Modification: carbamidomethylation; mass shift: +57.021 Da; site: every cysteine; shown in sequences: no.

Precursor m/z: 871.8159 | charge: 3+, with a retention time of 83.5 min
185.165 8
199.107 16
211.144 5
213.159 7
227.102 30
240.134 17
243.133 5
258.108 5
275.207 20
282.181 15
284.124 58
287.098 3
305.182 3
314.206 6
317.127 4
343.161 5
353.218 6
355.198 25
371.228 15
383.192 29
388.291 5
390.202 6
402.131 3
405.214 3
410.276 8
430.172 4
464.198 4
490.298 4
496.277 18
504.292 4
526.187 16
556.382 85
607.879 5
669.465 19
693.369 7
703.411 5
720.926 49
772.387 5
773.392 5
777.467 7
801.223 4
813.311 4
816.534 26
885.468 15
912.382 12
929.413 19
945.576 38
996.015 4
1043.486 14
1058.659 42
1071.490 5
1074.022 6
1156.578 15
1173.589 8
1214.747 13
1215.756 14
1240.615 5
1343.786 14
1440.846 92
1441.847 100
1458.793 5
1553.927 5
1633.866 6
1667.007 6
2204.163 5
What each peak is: [(275.207, "y2+ +KK"), (388.291, "y3+ +I"), (556.382, "y5+ +PA"), (669.465, "y6+ +I"), (816.534, "y7+ +F"), (945.576, "y8+ +E"), (1058.659, "y9+ +I"), (1214.747, "y11+ +GV"), (607.879, "y11++"), (1343.786, "y12+ +E"), (1440.846, "y13+ +P"), (720.926, "y13++"), (1553.927, "y14+ +I"), (777.467, "y14++"), (1667.007, "y15+ +I"), (258.108, "b3+ +AAD"), (1173.589, "b12+"), (526.187, "b6-NH3+"), (929.413, "b10-H2O+"), (1043.486, "b11-NH3+"), (185.165, "int. VI-CO"), (199.107, "int. PE-CO"), (211.144, "int. IP"), (213.159, "int. VI"), (227.102, "int. PE"), (243.133, "int. IE"), (282.181, "int. IPA"), (284.124, "int. PEG"), (287.098, "int. DGN"), (314.206, "int. TVI"), (371.228, "int. GTVI"), (383.192, "int. PEGV"), (390.202, "int. IEF"), (405.214, "int. FGTV"), (410.276, "int. PAIK"), (496.277, "int. PEGVI"), (1215.756, "y11+ iso1"), (1441.847, "y13+ iso1")]
Leading candidate: AADGNNFGTVIIPEGVIEFIPAIKK, confident, 99%
PTMs: none | Chemical formula: C121H193N29O35 | Precursor error: +1.7 ppm | Bond coverage: 13 of 24 | Order not shown by the fragments: A1-D3, G4-V10, G15-V16, P21-A22

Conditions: Cleavage enzyme: trypsin. Measurements were performed with Q Exactive HF as the instrument.